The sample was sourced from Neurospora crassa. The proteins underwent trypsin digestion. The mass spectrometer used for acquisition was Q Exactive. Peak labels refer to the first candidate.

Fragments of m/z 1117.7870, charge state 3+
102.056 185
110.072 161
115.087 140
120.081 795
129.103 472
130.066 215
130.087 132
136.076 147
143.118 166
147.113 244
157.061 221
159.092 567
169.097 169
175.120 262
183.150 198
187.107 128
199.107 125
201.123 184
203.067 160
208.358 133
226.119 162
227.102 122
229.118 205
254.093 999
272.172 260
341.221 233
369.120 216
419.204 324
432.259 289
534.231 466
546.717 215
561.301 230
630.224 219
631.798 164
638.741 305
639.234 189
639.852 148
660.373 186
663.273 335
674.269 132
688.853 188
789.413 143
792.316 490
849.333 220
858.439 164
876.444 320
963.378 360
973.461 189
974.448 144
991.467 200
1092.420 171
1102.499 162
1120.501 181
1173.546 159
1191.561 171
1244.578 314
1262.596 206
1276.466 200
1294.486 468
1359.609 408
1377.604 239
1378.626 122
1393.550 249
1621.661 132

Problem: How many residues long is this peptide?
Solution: 28 residues long.

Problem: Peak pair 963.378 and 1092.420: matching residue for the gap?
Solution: They sit 129.042 apart, and that matches glutamate (E) (residue mass 129.043).

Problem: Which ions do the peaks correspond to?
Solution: 102.056 = immonium E, 120.081 = immonium F, 129.103 = y_1-H2O, 130.066 = y_2-NH3^2+, 130.087 = y_1-NH3, 147.113 = y_1, 159.092 = immonium W, 201.123 = int(LD-CO), 203.067 = int(SD), 229.118 = int(LD), 419.204 = b_3, 432.259 = y_3, 534.231 = b_4, 546.717 = b_9^2+, 561.301 = y_4, 631.798 = y_11^2+, 638.741 = b_11-H2O^2+, 639.234 = b_11-NH3^2+, 660.373 = y_5, 663.273 = b_5, 789.413 = y_6, 792.316 = b_6, 849.333 = b_7, 858.439 = y_7-H2O, 876.444 = y_7, 963.378 = b_8, 973.461 = y_8-H2O, 974.448 = y_8-NH3, 991.467 = y_8, 1092.420 = b_9, 1102.499 = y_9-H2O, 1120.501 = y_9, 1173.546 = y_10-H2O, 1191.561 = y_10, 1244.578 = y_11-H2O, 1262.596 = y_11, 1276.466 = b_11-H2O, 1294.486 = b_11, 1359.609 = y_12-H2O, 1377.604 = y_12, 1393.550 = b_12, 1621.661 = b_14

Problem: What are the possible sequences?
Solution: RFDDEEGNESDVLDS[Phospho]WDAAEDSEVEREK (98%)